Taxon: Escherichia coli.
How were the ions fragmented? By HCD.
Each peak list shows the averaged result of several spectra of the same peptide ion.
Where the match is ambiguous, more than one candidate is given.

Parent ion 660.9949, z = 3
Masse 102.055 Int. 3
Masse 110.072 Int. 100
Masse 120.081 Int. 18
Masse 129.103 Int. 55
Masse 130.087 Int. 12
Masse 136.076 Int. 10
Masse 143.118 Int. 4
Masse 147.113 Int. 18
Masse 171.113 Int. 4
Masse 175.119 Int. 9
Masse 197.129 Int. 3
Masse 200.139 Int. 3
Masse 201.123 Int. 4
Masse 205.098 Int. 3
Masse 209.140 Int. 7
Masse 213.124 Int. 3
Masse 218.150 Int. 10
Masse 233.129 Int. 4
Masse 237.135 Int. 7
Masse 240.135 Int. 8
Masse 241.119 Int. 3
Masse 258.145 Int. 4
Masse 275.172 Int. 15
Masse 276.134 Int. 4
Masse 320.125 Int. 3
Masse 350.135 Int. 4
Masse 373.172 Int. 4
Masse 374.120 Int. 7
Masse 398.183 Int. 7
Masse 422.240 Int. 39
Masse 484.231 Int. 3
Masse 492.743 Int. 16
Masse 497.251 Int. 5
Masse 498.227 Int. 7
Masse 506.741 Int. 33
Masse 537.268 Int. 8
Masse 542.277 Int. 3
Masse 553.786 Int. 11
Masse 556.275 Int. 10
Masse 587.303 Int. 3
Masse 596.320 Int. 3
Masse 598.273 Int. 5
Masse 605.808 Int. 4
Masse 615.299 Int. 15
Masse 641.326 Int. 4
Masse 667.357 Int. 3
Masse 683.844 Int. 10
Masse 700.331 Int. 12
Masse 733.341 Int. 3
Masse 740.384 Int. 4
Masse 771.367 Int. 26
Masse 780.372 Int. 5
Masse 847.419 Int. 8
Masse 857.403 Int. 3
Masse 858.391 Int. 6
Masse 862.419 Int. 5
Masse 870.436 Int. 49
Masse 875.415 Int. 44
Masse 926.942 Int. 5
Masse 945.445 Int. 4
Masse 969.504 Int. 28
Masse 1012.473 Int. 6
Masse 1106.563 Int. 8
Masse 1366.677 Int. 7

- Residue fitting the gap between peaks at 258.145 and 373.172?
  Observed 115.027, residue mass 115.027, matched to aspartate (D).

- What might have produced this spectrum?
  #1 KEDELPYHVVAYDFGAK, very high

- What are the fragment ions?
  {"y1+ +K": 147.113, "y2+ +A": 218.150, "y3+ +G": 275.172, "y4+ +F": 422.240, "y5+ +D": 537.268, "y6+ +Y": 700.331, "y7+ +A": 771.367, "y8+ +V": 870.436, "y9+ +V": 969.504, "y10+ +H": 1106.563, "y10++": 553.786, "y12+ +PY": 1366.677, "y12++": 683.844, "y13++ +L": 740.384, "y15++ +DE": 862.419, "y16++ +E": 926.942, "b2+ +KE": 258.145, "b3+ +D": 373.172, "b5+ +EL": 615.299, "b7+ +PY": 875.415, "b8+ +H": 1012.473, "b8++": 506.741, "b9++ +V": 556.275, "b10++ +V": 605.808, "b11++ +A": 641.326, "b13++ +YD": 780.372, "y1-H2O+": 129.103, "y1-NH3+": 130.087, "y2-H2O+": 200.139, "y2-NH3+": 201.123, "b2-H2O+": 240.135, "b2-NH3+": 241.119, "b5-NH3+": 598.273, "b7-H2O+": 857.403, "b7-NH3+": 858.391, "b8-NH3++": 498.227, "a5+": 587.303, "a7+": 847.419, "int. VA-CO": 143.118, "int. VA": 171.113, "int. FG": 205.098, "int. HV-CO": 209.140, "int. HV": 237.135, "int. FGA": 276.134, "int. DFG": 320.125, "int. AYD": 350.135, "int. EDE": 374.120, "int. PYH": 398.183, "int. PYHV": 497.251, "int. PYHVV": 596.320, "int. PYHVVA": 667.357, "imm(E)": 102.055, "imm(H)": 110.072, "imm(F)": 120.081, "imm(Y)": 136.076}

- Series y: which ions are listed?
  y1, y2, y3, y4, y5, y6, y7, y8, y9, y10, y12, y13, y15 and y16.

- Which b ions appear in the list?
  b2, b3, b5, b7, b8, b9, b10, b11 and b13.

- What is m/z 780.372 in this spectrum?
  The ion observed at m/z 780.372 is b13++. It represents the first 13 residues (KEDELPYHVVAYD), charge 2+.

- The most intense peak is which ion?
  m/z 110.072 is identified as imm(H), representing the immonium ion of histidine.